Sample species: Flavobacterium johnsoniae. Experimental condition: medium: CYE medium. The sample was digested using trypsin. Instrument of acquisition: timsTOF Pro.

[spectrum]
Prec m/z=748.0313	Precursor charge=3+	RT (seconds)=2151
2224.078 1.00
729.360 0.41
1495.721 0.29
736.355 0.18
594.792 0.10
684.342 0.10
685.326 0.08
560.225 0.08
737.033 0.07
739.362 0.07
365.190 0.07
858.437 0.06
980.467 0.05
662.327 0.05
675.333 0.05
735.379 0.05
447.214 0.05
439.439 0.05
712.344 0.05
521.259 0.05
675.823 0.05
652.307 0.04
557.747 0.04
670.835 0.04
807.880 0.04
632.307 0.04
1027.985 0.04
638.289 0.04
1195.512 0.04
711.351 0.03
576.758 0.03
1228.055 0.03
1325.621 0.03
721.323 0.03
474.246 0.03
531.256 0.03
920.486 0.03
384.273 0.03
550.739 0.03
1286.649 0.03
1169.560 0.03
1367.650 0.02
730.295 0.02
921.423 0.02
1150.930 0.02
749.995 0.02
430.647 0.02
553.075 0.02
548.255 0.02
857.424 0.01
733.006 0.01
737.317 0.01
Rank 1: GLIVHQGTDDFTTQPTGNAGGR (confidence 0.60) or other (confidence 0.40)
Ion assignments: 365.190 = y8^2, 474.246 = y5, 521.259 = y11-H2O^2, 531.256 = y6, 594.792 = y12-H2O^2, 632.307 = y7, 652.307 = y13-H2O^2, 684.342 = b13-H2O^2, 711.351 = y8-H2O, 712.344 = y8-NH3, 729.360 = y8, 857.424 = y9, 921.423 = y18-H2O^2, 1027.985 = y20-NH3^2, 1367.650 = b13-H2O, 1495.721 = b14-H2O